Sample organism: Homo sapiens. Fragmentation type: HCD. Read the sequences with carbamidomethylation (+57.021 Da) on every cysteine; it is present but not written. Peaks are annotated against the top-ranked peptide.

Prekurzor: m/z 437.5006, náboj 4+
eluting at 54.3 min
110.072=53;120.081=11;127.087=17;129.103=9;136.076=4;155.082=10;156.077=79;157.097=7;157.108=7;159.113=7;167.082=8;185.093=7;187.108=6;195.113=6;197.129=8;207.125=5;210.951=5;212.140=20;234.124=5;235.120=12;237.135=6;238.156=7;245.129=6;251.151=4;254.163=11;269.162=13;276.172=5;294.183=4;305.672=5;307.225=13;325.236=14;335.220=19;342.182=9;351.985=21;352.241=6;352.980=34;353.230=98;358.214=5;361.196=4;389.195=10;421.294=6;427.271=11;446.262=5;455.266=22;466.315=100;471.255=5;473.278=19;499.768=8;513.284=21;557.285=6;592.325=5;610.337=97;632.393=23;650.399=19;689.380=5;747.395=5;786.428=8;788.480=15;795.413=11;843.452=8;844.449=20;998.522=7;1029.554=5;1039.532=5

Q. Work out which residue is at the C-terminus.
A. Residue: histidine (H).

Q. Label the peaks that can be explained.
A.
y1	156.08
y2	269.16
y4	513.28
y5	610.34
y5^2	305.67
y6	747.40
y7	844.45
y8^2	471.26
y9	998.52
y9^2	499.77
b2	254.16
b3	353.23
b4	466.32
b6	650.40
y2-H2O	251.15
b2-NH3	237.14
b3-H2O	335.22
b6-H2O	632.39
b8-H2O	788.48
a3	325.24
internal GP-CO	127.09
internal VG-CO	129.10
internal GP	155.08
internal VG	157.10
internal SV-CO	159.11
internal PS-H2O	167.08
internal PS	185.09
internal SV	187.11
internal PP	195.11
internal PV	197.13
internal PH-CO	207.13
internal PH	235.12
internal PF	245.13
internal PPF	342.18
internal PFL	358.21
internal GPPH	389.20
internal PPFL	455.27
internal PHPPFL	689.38
immonium H	110.07
immonium F	120.08

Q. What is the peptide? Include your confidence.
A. RPVLPSVGPPHPPFLH, probability 99%

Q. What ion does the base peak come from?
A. That's b4 at m/z 466.315, in other words the first 4 residues (RPVL), charge 1+.

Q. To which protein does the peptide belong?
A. Coiled-coil domain-containing protein 120 (CCDC120, Q96HB5), residues 576 to 591.

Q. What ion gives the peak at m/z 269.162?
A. The peak at m/z 269.162 is the ion y2, which here means the last 2 residues (LH), charge 1+.

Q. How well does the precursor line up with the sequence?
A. Expected m/z 437.5005; deviation +0.2 ppm.